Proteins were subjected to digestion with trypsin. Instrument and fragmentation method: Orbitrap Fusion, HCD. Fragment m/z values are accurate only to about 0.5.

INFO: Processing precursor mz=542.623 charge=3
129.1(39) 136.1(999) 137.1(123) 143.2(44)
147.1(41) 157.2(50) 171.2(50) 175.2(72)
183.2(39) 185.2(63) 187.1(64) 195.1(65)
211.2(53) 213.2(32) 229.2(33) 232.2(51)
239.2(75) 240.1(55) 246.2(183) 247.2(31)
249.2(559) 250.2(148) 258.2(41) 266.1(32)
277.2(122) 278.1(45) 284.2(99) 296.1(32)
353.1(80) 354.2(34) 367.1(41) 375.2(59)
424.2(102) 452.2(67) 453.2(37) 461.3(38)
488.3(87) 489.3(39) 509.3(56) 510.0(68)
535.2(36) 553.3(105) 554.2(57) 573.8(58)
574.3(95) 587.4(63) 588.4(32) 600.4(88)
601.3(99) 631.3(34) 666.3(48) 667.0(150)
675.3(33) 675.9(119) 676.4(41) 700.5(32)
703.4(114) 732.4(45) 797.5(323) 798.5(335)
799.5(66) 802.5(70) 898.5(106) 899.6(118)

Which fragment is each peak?
  136.1 immonium Y
  175.2 y1
  229.2 y2-17
  246.2 y2
  249.2 a2
  277.2 b2
  375.2 y3
  488.3 y4
  489.3 y4+i
  574.3 b6-17 or y11-17(2+)
  587.4 y5
  588.4 y5+i
  675.3 y13(2+)
  700.5 y6
  797.5 y7
  898.5 y8

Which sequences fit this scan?
YLADAGHTPLVLEAR
Match confidence: confident

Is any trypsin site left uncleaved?
No site was missed.

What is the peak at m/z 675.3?
The identity of the m/z 675.3 peak is y13(2+): the last 13 residues (ADAGHTPLVLEAR), charge 2+.